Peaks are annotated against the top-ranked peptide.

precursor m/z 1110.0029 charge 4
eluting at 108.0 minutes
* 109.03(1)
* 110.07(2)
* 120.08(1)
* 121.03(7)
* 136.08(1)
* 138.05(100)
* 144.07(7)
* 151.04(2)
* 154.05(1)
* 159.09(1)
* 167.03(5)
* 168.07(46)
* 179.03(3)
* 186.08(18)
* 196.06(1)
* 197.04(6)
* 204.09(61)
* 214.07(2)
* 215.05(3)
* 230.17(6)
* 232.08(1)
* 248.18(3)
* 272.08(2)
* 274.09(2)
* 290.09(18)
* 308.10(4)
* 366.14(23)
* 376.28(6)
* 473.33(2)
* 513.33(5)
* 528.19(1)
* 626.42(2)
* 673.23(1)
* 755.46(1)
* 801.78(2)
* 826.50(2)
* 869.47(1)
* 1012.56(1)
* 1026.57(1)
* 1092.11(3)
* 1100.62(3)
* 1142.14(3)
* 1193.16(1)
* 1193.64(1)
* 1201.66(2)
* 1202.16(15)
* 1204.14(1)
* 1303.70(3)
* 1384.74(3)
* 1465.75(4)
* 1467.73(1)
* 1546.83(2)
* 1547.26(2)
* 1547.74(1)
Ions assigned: 376.28 = y1, 513.33 = y2, 626.42 = y3, 755.46 = y4, 826.50 = y5, 1026.57 = y7, 138.05 = ox HexNAc fragment, 144.07 = ox HexNAc fragment, 168.07 = ox HexNAc-2H2O, 186.08 = ox HexNAc-H2O, 204.09 = ox HexNAc, 290.09 = ox NeuGc-H2O, 308.10 = ox NeuGc, 366.14 = ox HexHexNAc, 528.19 = ox Hex2HexNAc, 801.78 = Y1³⁺, 869.47 = Y2³⁺, 1100.62 = Y0²⁺, 1202.16 = Y1²⁺, 1303.70 = Y2²⁺, 1384.74 = Y3²⁺, 1465.75 = Y4²⁺, 110.07 = imm(H), 120.08 = imm(F), 230.17 = tag ion
Peptide: [TMT6plex]-GLGFN[Glycan:HexNAc4Hex5NeuGc2]LTELAEAEIHK[TMT6plex] (confidence 90%)
PTMs: a TMT 6/10/11-plex tag on the N-terminus, an N-glycan of composition HexNAc4Hex5NeuGc2 on N5 and a TMT 6/10/11-plex tag on K16
Chemical formula: C178[13C]8H300N28[15N]2O92
Backbone bonds with an ion: 6 of 15
Organism: Bos taurus
Observed mass: 4435.982 Da

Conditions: Taxon: Bos taurus. Sample details: material: serum. enzyme=trypsin. Measured on Q Exactive.